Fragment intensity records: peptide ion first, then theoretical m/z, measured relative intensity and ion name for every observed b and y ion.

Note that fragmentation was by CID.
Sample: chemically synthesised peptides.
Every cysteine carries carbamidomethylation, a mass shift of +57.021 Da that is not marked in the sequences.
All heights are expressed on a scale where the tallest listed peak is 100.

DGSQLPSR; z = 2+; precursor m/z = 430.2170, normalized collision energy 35
173.056 : 2 <b2>, 175.119 : 4 <y1>, 260.088 : 4 <b3>, 262.151 : 3 <y2>, 300.677 : 3 <y5(2+)>, 344.193 : 9 <y6(2+)>, 359.204 : 100 <y3>, 372.704 : 3 <y7(2+)>,
388.146 : 11 <b4>, 472.288 : 39 <y4>, 501.230 : 28 <b5>, 598.283 : 2 <b6>, 600.346 : 11 <y5>, 687.378 : 3 <y6>

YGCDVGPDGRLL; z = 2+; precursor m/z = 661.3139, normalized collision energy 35
245.186 : 1 <y2>, 381.123 : 6 <b3>, 401.287 : 2 <y3>, 458.309 : 19 <y4>, 496.150 : 13 <b4>, 539.225 : 5 <b10(2+)>, 551.271 : 9 <y10(2+)>, 573.336 : 3 <y5>,
579.782 : 3 <y11(2+)>, 595.218 : 41 <b5>, 652.240 : 12 <b6>, 670.388 : 20 <y6>, 727.410 : 100 <y7>, 826.478 : 20 <y8>, 864.319 : 8 <b8>, 941.505 : 13 <y9>,
1077.442 : 5 <b10>, 1101.536 : 1 <y10>, 1158.557 : 1 <y11>

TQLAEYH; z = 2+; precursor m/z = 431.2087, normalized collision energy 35
156.077 : 2 <y1>, 230.114 : 56 <b2>, 319.140 : 10 <y2>, 343.198 : 19 <b3>, 380.685 : 5 <y6(2+)>, 414.235 : 12 <b4>, 448.183 : 6 <y3>, 519.220 : 37 <y4>,
543.277 : 4 <b5>, 632.304 : 100 <y5>

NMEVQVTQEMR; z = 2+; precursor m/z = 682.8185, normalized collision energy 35
246.091 : 26 <b2>, 306.159 : 14 <y2>, 375.133 : 43 <b3>, 435.202 : 28 <y3>, 446.221 : 4 <y7(2+)>, 474.202 : 40 <b4>, 560.277 : 5 <y9(2+)>, 563.261 : 32 <y4>,
602.260 : 16 <b5>, 625.797 : 7 <y10(2+)>, 664.308 : 87 <y5>, 701.329 : 36 <b6>, 763.377 : 44 <y6>, 802.376 : 16 <b7>, 891.435 : 100 <y7>, 930.435 : 15 <b8>,
990.504 : 57 <y8>, 1059.478 : 12 <b9>, 1119.546 : 42 <y9>, 1190.518 : 14 <b10>